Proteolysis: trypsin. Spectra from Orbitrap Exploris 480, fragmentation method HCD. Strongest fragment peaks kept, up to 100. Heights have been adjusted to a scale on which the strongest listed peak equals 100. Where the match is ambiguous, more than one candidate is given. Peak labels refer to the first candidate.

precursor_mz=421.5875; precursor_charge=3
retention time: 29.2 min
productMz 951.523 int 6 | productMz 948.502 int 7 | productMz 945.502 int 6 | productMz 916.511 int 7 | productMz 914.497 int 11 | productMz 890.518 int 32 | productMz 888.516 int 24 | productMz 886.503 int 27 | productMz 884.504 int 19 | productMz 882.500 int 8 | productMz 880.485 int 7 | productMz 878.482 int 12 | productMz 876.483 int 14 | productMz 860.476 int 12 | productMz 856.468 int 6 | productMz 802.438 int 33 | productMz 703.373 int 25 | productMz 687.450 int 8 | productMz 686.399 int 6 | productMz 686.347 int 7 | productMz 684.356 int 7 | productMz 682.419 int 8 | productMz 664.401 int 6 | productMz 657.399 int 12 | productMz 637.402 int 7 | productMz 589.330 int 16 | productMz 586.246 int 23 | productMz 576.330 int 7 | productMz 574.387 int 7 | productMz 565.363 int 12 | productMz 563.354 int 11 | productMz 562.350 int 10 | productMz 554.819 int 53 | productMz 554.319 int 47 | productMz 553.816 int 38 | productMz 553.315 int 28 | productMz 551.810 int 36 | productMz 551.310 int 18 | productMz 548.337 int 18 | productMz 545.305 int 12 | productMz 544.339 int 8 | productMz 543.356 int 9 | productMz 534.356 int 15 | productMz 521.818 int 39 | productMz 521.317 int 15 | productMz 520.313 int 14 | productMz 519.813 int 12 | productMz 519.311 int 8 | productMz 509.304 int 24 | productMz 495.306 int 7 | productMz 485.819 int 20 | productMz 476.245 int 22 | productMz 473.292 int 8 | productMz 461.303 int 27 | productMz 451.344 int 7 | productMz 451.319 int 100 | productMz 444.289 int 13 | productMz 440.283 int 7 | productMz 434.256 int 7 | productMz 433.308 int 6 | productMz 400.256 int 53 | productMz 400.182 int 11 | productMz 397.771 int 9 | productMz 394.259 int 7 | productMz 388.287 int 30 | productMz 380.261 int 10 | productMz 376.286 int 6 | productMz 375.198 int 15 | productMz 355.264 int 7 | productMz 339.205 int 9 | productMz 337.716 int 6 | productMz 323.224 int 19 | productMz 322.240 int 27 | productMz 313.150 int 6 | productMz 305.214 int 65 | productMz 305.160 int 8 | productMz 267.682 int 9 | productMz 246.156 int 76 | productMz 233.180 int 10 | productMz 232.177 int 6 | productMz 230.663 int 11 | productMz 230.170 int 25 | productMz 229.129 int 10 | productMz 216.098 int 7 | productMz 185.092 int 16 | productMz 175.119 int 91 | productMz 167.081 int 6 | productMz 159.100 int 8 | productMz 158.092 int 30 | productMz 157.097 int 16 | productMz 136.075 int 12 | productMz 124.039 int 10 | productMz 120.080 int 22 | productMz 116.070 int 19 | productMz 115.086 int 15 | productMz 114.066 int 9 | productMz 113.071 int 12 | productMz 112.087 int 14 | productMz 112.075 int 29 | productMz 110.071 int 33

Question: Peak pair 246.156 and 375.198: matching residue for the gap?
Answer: The match is glutamate (E): gap 129.042, residue mass 129.043.

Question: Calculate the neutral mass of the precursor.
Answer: Using (m/z − 1.00728) × 3, the mass is 1261.741 Da.

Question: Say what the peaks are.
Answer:
* 175.12 = y1
* 246.16 = y2
* 375.20 = y3
* 476.25 = y4
* 589.33 = y5
* 703.37 = y6
* 802.44 = y7
* 337.72 = b3++
* 394.26 = b4++
* 509.30 = b6++
* 158.09 = y1-NH3
* 229.13 = y2-NH3
* 686.35 = y6-NH3
* 543.36 = b2-NH3
* 657.40 = b3-NH3
* 112.09 = imm(R-NH3)
* 305.21 = intact tag

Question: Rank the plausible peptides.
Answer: [TMTpro]-RVNLTEAR - 99%

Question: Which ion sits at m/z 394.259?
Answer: The ion observed at m/z 394.259 is b4++. It represents the first 4 residues (RVNL), charge 2+.

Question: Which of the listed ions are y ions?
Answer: y1, y2, y3, y4, y5, y6 and y7.